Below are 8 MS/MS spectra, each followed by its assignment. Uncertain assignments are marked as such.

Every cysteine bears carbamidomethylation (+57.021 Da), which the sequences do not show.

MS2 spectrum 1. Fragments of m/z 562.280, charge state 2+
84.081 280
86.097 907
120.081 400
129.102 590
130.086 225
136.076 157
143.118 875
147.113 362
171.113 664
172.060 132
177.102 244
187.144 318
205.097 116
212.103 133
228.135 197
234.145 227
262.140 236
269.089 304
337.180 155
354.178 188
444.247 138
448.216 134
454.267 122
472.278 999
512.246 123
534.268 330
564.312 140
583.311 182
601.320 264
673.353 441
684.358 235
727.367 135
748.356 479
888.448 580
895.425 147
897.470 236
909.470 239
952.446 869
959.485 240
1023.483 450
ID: VAGFM[Oxidation]EPLDK selected as M+1
How sure: 99%
Close rivals: none close
Peak labels:
- 84.081: imm(K-NH3)
- 86.097: imm(L/I)
- 120.081: imm(F)
- 129.102: y(1)-H2O
- 130.086: y(1)-NH3
- 143.118: a(2)
- 147.113: y(1)
- 171.113: b(2)
- 177.102: GF-CO internal
- 205.097: GF internal
- 228.135: b(3)
- 262.140: y(2)
- 448.216: y(7)^2
- 454.267: y(4)-H2O
- 472.278: y(4)
- 512.246: y(9)^2
- 583.311: y(5)-H2O
- 601.320: y(5)
- 684.358: y(6)-CH4SO
- 888.448: y(8)-CH4SO
- 895.425: y(7)
- 952.446: y(8)
- 959.485: y(9)-CH4SO
- 1023.483: y(9)

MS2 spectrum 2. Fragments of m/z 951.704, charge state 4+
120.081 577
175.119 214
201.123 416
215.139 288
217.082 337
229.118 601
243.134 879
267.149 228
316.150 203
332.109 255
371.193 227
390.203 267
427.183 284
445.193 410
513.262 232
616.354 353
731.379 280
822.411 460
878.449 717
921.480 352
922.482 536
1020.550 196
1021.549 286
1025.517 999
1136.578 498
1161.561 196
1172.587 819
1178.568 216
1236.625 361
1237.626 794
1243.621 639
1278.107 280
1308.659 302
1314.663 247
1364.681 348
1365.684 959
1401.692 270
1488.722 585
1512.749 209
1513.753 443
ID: unidentified

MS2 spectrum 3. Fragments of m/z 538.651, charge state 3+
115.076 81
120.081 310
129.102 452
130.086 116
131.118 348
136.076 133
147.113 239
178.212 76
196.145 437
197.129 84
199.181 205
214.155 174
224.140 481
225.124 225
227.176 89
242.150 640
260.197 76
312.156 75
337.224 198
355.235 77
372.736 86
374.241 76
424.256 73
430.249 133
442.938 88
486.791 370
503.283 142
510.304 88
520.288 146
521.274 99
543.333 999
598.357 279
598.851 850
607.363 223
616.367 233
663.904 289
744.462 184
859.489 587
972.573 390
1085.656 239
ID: [Acetyl]-KMLNLN[Deamidated]IKLENLK
How sure: 95%
Close rivals: none close
Peak labels:
- 129.102: y(1)-H2O
- 130.086: y(1)-NH3
- 147.113: y(1)
- 260.197: y(2)
- 372.736: y(6)^2
- 374.241: y(3)
- 486.791: y(8)^2
- 503.283: y(4)
- 543.333: y(9)^2
- 598.357: y(5)-H2O
- 616.367: y(5)
- 744.462: y(6)
- 972.573: y(8)
- 1085.656: y(9)

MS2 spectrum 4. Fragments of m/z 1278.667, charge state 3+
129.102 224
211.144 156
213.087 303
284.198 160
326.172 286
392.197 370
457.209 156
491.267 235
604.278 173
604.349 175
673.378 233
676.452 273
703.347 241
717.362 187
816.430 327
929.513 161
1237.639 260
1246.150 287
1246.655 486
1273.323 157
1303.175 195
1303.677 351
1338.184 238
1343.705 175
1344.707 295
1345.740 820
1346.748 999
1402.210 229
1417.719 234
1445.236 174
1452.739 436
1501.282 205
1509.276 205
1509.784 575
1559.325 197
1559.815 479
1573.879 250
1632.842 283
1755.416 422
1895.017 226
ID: unidentified

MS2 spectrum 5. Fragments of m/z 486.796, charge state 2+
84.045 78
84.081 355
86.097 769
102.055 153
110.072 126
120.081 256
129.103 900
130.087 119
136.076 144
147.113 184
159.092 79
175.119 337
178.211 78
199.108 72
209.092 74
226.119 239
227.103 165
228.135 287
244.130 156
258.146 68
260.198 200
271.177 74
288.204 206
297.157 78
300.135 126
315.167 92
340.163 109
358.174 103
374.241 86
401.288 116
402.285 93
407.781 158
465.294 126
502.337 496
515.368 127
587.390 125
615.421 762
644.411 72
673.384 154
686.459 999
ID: [Acetyl]-DKAITLLR selected as M+1
How sure: 90%
Close rivals: none close
Peak labels:
- 84.081: imm(K-NH3)
- 86.097: imm(L/I)
- 175.119: y(1)
- 258.146: a(2)
- 271.177: y(2)-NH3
- 288.204: y(2)
- 401.288: y(3)
- 407.781: y(7)^2
- 502.337: y(4)
- 615.421: y(5)
- 686.459: y(6)

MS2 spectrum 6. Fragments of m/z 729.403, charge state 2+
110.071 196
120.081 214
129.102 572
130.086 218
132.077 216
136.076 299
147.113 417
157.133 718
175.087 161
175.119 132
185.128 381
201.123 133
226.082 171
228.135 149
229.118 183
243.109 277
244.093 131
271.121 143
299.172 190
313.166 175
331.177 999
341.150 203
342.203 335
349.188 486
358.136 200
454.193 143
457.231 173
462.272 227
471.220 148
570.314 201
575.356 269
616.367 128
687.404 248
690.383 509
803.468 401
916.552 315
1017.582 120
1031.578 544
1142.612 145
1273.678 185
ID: ALNQDLIDLIW[Oxidation]K
How sure: 99%
Close rivals: none close
Peak labels:
- 129.102: y(1)-H2O
- 130.086: y(1)-NH3
- 147.113: y(1)
- 157.133: a(2)
- 185.128: b(2)
- 201.123: DL-CO internal
- 228.135: LN internal
- 229.118: DL internal
- 243.109: NQ internal
- 244.093: QD internal
- 299.172: b(3)
- 331.177: y(2)-H2O
- 342.203: DLI internal
- 349.188: y(2)
- 358.136: NQD internal
- 457.231: DLID internal
- 462.272: y(3)
- 471.220: LNQD internal
- 575.356: y(4)
- 690.383: y(5)
- 803.468: y(6)
- 916.552: y(7)
- 1031.578: y(8)
- 1142.612: y(9)-NH3
- 1273.678: y(10)

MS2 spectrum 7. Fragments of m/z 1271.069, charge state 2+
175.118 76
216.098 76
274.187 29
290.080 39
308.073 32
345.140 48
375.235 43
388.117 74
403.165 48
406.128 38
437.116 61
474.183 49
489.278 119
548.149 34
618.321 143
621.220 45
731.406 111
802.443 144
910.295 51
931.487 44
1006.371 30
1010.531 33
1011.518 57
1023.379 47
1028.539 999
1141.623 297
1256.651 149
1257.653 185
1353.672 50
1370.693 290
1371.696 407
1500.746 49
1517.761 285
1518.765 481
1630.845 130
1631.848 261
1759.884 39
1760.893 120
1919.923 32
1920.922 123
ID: SQEEM[Oxidation]CELFNDLPEALENTVR selected as M+1
How sure: 99%
Close rivals: none close
Peak labels:
- 175.118: y(1)
- 216.098: b(2)
- 274.187: y(2)
- 290.080: CE internal
- 308.073: M[Oxidation]C internal
- 345.140: b(3)
- 375.235: y(3)
- 388.117: EEM[Oxidation]-H2O internal
- 403.165: CEL internal
- 406.128: EEM[Oxidation] internal
- 437.116: EM[Oxidation]C internal
- 474.183: b(4)
- 489.278: y(4)
- 618.321: y(5)
- 621.220: b(5)
- 731.406: y(6)
- 802.443: y(7)
- 910.295: b(7)
- 931.487: y(8)
- 1010.531: y(9)-H2O
- 1011.518: y(9)-NH3
- 1023.379: b(8)
- 1028.539: y(9)
- 1141.623: y(10)
- 1256.651: y(11)
- 1257.653: y(11) isotope
- 1353.672: y(12)-NH3
- 1370.693: y(12)
- 1371.696: y(12) isotope
- 1500.746: y(13)-NH3
- 1517.761: y(13)
- 1518.765: y(13) isotope
- 1630.845: y(14)
- 1631.848: y(14) isotope
- 1759.884: y(15)
- 1760.893: y(15) isotope
- 1919.923: y(16)
- 1920.922: y(16) isotope

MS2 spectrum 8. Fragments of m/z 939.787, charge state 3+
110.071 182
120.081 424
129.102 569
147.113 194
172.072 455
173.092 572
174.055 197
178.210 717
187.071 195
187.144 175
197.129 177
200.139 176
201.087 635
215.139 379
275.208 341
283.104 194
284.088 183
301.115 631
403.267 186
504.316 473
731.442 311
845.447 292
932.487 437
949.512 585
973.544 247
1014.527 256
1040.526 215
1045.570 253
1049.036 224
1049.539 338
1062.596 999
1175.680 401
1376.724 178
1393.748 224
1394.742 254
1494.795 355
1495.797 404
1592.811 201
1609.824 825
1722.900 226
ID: no reliable match

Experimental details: Organism: Borreliella burgdorferi.